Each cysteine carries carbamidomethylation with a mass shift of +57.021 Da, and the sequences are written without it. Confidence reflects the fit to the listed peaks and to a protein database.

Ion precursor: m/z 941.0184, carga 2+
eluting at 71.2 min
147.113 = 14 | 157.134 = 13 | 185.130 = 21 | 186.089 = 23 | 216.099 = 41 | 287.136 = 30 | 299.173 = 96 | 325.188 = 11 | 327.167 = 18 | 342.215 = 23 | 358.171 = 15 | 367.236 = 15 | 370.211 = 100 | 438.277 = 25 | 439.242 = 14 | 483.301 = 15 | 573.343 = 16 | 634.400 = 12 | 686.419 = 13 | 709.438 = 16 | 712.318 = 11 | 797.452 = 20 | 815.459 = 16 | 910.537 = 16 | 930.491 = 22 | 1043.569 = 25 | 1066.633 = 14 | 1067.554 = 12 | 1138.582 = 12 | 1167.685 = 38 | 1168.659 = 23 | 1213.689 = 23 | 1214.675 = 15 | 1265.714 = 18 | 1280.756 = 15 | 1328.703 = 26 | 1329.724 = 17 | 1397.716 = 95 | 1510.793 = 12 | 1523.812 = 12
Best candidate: SQAADQITK(+27.99)LYNLFLK, probable, 90%
Mods: formylation on K9
Formula: C86H137N21O26
Theoretical neutral mass: 1880.0044 Da
Precursor error: +9.5 ppm
Protein: Succinate--CoA ligase [GDP-forming] subunit beta, mitochondrial (SUCLG2, Q96I99)
Observed mass: 1880.022 Da
Stretches of unproven order: S1-Q2, D5-Q6, N12-L15
Annotated peaks: 147.113 y1, 216.099 b2, 287.136 b3, 358.171 b4, 634.400 y5, 797.452 y6, 910.537 y7, 1066.633 y8, 1067.554 b10-NH3, 1167.685 y9, 1280.756 y10

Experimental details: The sample material stems from Homo sapiens. Peptides were generated by digestion with trypsin. Instrument: Q Exactive HF (fragmentation by HCD).